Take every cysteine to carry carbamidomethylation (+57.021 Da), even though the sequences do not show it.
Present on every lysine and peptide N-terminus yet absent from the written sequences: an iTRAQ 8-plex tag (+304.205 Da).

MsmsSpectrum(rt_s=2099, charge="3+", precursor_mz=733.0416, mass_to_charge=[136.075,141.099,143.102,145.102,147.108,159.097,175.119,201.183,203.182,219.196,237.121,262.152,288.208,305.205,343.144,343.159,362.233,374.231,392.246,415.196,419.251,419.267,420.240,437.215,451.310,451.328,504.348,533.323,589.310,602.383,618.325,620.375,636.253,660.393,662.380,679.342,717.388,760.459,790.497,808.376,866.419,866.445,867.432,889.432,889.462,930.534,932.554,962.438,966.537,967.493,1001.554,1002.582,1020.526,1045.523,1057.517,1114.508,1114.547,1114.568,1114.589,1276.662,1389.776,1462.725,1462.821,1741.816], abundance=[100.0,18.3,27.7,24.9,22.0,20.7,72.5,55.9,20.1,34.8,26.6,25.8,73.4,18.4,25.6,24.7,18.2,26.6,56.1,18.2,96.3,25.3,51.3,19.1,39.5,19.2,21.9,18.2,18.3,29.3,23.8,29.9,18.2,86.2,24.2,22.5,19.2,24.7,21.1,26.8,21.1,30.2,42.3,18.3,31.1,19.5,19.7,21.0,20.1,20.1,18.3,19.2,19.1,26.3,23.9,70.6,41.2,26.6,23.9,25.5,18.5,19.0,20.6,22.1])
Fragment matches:
y1: 175.119
a1: 392.246
b1: 420.240
y14(2+): 889.462
y6: 808.376
b8: 1276.662
y5: 679.342
y8: 1020.526
y3: 437.215
b9: 1389.776
b7(2+): 589.310
Rank 1: DEREETLVLEIEFDR
Probability correct: 0.99
Monoisotopic mass: 2196.1217 Da; Intensity explained: 18%; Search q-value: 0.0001; Taxon: Arachis hypogaea; Measured neutral mass: 2196.103 Da

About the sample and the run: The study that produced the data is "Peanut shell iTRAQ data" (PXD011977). Organism(s): Arachis hypogaea. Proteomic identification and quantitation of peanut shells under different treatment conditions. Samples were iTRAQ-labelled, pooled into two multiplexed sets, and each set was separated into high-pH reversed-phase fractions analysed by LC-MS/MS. Conditions of this sample: run type: fraction series; material: shell; extract: high-pH reversed-phase peptide fraction; itraq channels: mixed treatment conditions. Digestion was done with trypsin. For these measurements the instrument was TripleTOF 5600.